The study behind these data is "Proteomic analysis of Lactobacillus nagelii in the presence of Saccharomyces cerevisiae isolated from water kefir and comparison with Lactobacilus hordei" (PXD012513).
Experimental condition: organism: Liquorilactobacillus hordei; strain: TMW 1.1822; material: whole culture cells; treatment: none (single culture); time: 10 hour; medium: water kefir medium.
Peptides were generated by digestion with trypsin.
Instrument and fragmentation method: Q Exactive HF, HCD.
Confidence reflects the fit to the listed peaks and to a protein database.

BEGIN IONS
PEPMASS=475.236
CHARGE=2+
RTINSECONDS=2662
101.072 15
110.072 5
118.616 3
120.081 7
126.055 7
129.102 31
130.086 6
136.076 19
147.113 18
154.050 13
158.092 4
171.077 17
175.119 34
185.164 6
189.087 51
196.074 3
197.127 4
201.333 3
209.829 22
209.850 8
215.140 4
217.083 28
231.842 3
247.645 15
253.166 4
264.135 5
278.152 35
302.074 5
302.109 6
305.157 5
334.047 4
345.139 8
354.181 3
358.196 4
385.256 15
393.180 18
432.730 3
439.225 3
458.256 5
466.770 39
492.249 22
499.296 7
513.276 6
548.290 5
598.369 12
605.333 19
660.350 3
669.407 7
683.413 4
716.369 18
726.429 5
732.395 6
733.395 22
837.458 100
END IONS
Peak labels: 147.113 -> y1, 278.152 -> y2, 393.180 -> y3, 492.249 -> y4, 605.333 -> y5, 733.395 -> y6, 217.083 -> b2, 345.139 -> b3, 129.102 -> y1-H2O, 130.086 -> y1-NH3, 716.369 -> y6-NH3, 358.196 -> y6-H2O 2+, 189.087 -> a2, 101.072 -> Imm-Q
Rank 1: SEQIVDMK
Match confidence: 99%
Could also be: none found
PTMs: none | Calculated monoisotopic mass: 948.4586 Da | Bond coverage: 6 of 7 | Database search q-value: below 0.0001 | Protein: DNA polymerase I (polA, A0A3Q8C9T4) | Location: 179-186 | Species: Liquorilactobacillus hordei | Observed mass: 948.457 Da | Order taken from the database: S1-E2